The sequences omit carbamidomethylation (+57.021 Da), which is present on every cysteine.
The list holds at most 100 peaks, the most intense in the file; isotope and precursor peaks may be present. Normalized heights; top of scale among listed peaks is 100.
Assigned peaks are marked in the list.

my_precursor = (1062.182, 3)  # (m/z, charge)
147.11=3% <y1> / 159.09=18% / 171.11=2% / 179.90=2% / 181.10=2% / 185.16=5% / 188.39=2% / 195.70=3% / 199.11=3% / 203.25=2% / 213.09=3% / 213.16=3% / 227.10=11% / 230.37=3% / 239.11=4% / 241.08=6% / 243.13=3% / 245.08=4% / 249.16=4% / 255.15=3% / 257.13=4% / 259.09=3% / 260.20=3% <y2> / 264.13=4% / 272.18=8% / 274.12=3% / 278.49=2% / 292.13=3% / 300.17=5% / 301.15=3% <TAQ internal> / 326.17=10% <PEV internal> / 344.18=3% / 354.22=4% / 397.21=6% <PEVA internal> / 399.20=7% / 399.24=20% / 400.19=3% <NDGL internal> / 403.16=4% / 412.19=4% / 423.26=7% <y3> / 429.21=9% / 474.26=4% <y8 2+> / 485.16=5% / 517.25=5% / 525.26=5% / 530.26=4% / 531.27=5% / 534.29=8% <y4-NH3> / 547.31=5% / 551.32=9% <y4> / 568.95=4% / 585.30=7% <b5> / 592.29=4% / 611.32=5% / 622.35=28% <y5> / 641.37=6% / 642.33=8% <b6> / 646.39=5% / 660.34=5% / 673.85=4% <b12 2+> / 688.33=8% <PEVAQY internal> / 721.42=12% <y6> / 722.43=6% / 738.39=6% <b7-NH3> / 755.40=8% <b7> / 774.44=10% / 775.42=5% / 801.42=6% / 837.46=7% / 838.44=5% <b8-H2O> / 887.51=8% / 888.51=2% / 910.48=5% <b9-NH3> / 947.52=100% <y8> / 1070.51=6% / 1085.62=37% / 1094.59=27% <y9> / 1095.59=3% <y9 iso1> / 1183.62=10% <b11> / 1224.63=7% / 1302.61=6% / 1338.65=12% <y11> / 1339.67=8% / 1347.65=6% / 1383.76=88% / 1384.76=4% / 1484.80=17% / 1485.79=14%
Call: IKNNDGLTAQQYIEEEDEFPEVAQYLK (99%)
Elemental formula: C141H214N34O50 | Theoretical neutral mass: 3183.5248 Da | Explained intensity: 39% | Backbone bonds with an ion: 14 of 26 | Source protein: Uncharacterized protein (CAALFM_C207000WA, A0A1D8PHS4) | Residues: 94-120 | Measured neutral mass: 3183.524 Da | Stretches of unproven order: I1-D5, T8-Q11, I13-E16, D17-E18, P20-E21
Probable co-eluting peptide: LVWLETPSNPTLQVTDIAK, charge 2, m/z 1063.08; its peaks: b2 at 213.16, b3 at 399.24, y5 at 547.31, b5 at 641.37, y7 at 774.44, y10 at 1085.62, y14 at 1484.80

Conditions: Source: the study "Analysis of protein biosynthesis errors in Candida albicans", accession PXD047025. The sample was sourced from Candida albicans. The sample: strain: T0; genotype: wild type; material: cells; medium: YPD; time: exponential phase (OD 1.0-1.5). Proteins were digested with trypsin. Measured on Q Exactive.